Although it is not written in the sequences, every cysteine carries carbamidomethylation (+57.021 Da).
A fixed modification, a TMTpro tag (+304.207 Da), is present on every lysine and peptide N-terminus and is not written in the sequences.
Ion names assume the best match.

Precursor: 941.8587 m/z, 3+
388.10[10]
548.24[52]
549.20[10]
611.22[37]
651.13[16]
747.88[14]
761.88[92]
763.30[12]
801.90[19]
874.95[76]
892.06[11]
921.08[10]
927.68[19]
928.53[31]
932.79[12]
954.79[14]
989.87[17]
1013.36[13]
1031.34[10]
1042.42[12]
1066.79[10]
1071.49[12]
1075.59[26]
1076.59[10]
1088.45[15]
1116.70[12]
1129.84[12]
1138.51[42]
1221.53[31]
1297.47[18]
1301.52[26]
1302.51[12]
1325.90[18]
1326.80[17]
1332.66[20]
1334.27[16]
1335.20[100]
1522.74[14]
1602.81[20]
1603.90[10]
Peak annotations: 763.30 y4 | 1075.59 y7 | 1301.52 y9 | 651.13 y9^2+ | 1602.81 y12 | 1066.79 y14^2+ | 1221.53 b6 | 611.22 b6^2+ | 1522.74 b9 | 761.88 b9^2+ | 874.95 b11^2+ | 1031.34 b14^2+ | 1088.45 b15^2+ | 548.24 y2 or b2 | 1138.51 y16^2+ or b16^2+ | 1076.59 y7 isotope | 1302.51 y9 isotope | 1603.90 y12 isotope
Peptide matches:
#1 GWSGPKPGFPEPTNNTPK - probable
PTMs: only the fixed ones | Monoisotopic mass: 2822.5537 Da | Matched intensity: 55% | Protein match: Double-stranded RNA-binding protein Staufen homolog 2 (STAU2, Q9NUL3) | Species: Homo sapiens | Neutral mass: 2822.554 Da | Order not fixed by the main ion series: G1-G4, P5-K6, P7-F9, P10-E11, P12-N14, T16-K18

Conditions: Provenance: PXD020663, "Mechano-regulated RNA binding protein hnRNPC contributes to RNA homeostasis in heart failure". organism=Homo sapiens. The study asks how extracellular matrix remodelling in heart failure changes the RNA-binding protein hnRNPC, its localisation to the sarcomeric Z-disk, and alternative splicing. The proteomics part uses hnRNPC immunoprecipitation and TMT-labelled quantitative proteomics. Proteolysis: trypsin. Spectra were acquired by CID fragmentation; the instrument was Orbitrap Fusion Lumos. Low-resolution MS/MS; allow 0.5 m/z on fragment masses.